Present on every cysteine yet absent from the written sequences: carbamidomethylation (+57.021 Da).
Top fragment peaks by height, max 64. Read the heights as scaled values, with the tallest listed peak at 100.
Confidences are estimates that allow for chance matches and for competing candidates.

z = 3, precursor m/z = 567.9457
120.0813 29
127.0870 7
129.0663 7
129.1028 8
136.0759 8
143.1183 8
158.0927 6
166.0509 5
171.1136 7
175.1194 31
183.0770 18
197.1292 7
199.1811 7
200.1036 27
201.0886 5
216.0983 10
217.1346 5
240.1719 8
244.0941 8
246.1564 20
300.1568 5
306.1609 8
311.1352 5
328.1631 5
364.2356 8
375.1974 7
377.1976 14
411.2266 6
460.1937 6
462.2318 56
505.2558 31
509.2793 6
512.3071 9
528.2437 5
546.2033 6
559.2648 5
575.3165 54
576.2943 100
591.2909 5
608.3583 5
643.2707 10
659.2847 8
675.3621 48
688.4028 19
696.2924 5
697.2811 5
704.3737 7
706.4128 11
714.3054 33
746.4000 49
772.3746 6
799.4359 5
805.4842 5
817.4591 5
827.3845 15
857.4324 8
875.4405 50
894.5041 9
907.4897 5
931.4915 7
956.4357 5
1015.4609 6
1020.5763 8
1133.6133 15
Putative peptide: AQQAEDAIEAVAQAMR
ID confidence: confident
Runners-up: none in contention
PTMs: none
Theoretical neutral mass: 1700.8152 Da
Error: +0.1 ppm
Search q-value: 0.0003
Taxon: Enterobacter cloacae
Order taken from the database: A1-Q2, A4-E5
Fragment matches: y(5) = 576.29; y(8) = 875.44; y(7) = 746.40; y(6) = 675.36; b(7) = 714.31; y(1) = 175.12; y(4) = 505.26; b(2) = 200.10; b(2)-NH3 = 183.08; b(8) = 827.38; y(3) = 377.20; b(6) = 643.27; y(2) = 306.16; internal-AV-CO = 143.12; y(8)-H2O = 857.43; internal-AV = 171.11; y(1)-NH3 = 158.09; y(5)-NH3 = 559.26; b(7)-NH3 = 697.28; b(5) = 528.24; internal-AE = 201.09; b(7)-H2O = 696.29; internal-DAI = 300.16; b(9) = 956.44; b(3) = 328.16; b(3)-NH3 = 311.14

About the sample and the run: Organism: Enterobacter cloacae. Sample conditions: strain: ATCC 23355; material: cell lysate; extract: streptavidin enrichment of click-labelled proteins. Proteolysis was carried out with trypsin. The measurements were made on Q Exactive Plus. The peak lists were processed by MaxQuant, which moves fragments of known charge to their 1+ m/z.